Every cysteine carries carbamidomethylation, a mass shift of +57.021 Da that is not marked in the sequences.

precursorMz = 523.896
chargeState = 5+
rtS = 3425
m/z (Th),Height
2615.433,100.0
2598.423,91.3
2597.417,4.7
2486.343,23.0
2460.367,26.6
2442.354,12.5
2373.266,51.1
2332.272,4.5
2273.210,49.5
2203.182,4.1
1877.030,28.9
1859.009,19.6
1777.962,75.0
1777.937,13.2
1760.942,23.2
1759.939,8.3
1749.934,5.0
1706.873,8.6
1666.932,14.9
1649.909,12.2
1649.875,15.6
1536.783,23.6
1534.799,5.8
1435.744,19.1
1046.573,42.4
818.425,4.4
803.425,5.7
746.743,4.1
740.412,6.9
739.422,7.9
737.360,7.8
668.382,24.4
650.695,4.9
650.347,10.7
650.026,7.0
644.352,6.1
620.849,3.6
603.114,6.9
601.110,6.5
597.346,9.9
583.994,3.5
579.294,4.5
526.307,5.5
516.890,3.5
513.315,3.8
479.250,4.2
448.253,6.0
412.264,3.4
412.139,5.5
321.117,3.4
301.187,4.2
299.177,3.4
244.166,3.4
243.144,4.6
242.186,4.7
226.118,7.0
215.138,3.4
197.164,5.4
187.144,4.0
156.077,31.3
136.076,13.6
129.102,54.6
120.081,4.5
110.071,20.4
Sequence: KLTPQGQRDLDRIAGQVAAANKKH
Chance of being right: 90%
PTMs: none
Monoisotopic mass: 2614.4416 Da
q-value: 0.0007
Organism: Mus musculus
Precursor neutral mass: 2614.444 Da
Explained peaks: 156.077 = y(1) | 412.264 = y(3) | 526.307 = y(4) | 597.346 = y(5) | 299.177 = y(5) 2+ | 668.382 = y(6) | 739.422 = y(7) | 2273.210 = y(21) | 242.186 = b(2) | 1649.909 = b(15) | 1777.962 = b(16) | 1877.030 = b(17) | 650.026 = b(18) 3+ | 2332.272 = b(22) | 2460.367 = b(23) | 1759.939 = b(16)-H2O | 1760.942 = b(16)-NH3 | 1859.009 = b(17)-H2O | 2442.354 = b(23)-H2O | 2615.433 = precursor | 110.071 = imm. H

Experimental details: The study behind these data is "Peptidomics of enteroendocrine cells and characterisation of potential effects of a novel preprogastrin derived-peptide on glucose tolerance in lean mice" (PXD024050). Taxonomy: Mus musculus. Note that the peptides were measured with no protease digestion. What were the spectra measured on? Q Exactive.